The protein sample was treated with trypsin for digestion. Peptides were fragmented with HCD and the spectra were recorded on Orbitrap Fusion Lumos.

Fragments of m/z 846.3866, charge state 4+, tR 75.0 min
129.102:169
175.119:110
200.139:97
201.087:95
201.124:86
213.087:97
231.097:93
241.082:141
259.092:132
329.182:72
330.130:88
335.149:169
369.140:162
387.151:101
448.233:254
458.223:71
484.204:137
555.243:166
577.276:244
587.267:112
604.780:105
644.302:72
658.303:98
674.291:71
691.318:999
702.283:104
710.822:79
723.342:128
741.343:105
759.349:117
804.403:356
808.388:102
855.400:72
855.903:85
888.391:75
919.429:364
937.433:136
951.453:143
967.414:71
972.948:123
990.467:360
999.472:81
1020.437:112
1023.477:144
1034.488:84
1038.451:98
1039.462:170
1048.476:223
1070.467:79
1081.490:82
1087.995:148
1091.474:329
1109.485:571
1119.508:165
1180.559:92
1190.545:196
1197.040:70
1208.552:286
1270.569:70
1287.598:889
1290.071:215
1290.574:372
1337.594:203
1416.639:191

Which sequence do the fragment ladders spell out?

Precursor m/z 846.3866, charge 4+, neutral mass 3381.517 Da.

Stepping through the y ions from the C-terminus, beginning from water plus a proton (19.018):
y1 175.119: +156.101 = R
y2 335.149: +160.030 = C(+57.02)
y3 448.233: +113.084 = L/I
y4 577.276: +129.043 = E
y5 691.318: +114.042 = N
y6 804.403: +113.085 = L/I
y7 919.429: +115.026 = D
y8 990.467: +71.038 = A
y9 1119.508: +129.041 = E
y10 1190.545: +71.037 = A
y11 1287.598: +97.053 = P
y12 1416.639: +129.041 = E
From: last y ion; to: whole peptide (MH+); difference: 1965.89 = a stretch of undetermined residues

Reading the b ions from the N-terminus, with a proton (1.007) as the start:
b2 259.092: +258.085 = tentatively E + E
b3 387.151: +128.059 = Q
b4 484.204: +97.053 = P
b? 967.414: +483.210 = a stretch of undetermined residues
b? 1038.451: +71.037 = A
b? 1109.485: +71.034 = A
b? 1208.552: +99.067 = V
b? 1337.594: +129.042 = E

Joining the ladders at b 1337.594 and y 1416.639: 629.30 = a stretch of undetermined residues

Partial sequence: [gap 258.085]QP[gap 483.210]AAVE[gap 629.30]EPAEADLNELC[Carbamidomethyl]R. Any L could be I.

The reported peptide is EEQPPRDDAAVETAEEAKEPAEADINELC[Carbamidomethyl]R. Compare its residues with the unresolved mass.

258.085 Da is EE, whose residues add up to 258.085.
483.210 Da is PRDD, whose residues add up to 483.208.
629.30 Da is TAEEAK, whose residues add up to 629.302.
Calculated mass 3381.527 Da; observed 3381.517 Da.

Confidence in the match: firm, 99%
Peak assignments:
m/z 175.119: y1
m/z 335.149: y2
m/z 448.233: y3
m/z 577.276: y4
m/z 691.318: y5
m/z 804.403: y6
m/z 919.429: y7
m/z 990.467: y8
m/z 1119.508: y9
m/z 1190.545: y10
m/z 1287.598: y11
m/z 644.302: y11++
m/z 1416.639: y12
m/z 808.388: y14++
m/z 937.433: y16++
m/z 972.948: y17++
m/z 1023.477: y18++
m/z 1087.995: y19++
m/z 999.472: y27+++
m/z 259.092: b2
m/z 387.151: b3
m/z 484.204: b4
m/z 967.414: b8
m/z 1038.451: b9
m/z 1109.485: b10
m/z 555.243: b10++
m/z 1208.552: b11
m/z 604.780: b11++
m/z 1337.594: b12
m/z 1048.476: b19++
m/z 1197.040: b22++
m/z 1290.071: b24++
m/z 674.291: y5-NH3
m/z 587.267: y10-NH3++
m/z 1270.569: y11-NH3
m/z 241.082: b2-H2O
m/z 369.140: b3-H2O
m/z 1020.437: b9-H2O
m/z 1091.474: b10-H2O
m/z 710.822: b13-H2O++
m/z 1039.462: b19-H2O++
m/z 231.097: a2
m/z 1081.490: a10
m/z 1180.559: a11
m/z 200.139: internal AK
m/z 201.087: internal AE
m/z 329.182: internal EAK
m/z 330.130: internal AEE
m/z 458.223: internal EEAK
m/z 1290.574: b24++ isotope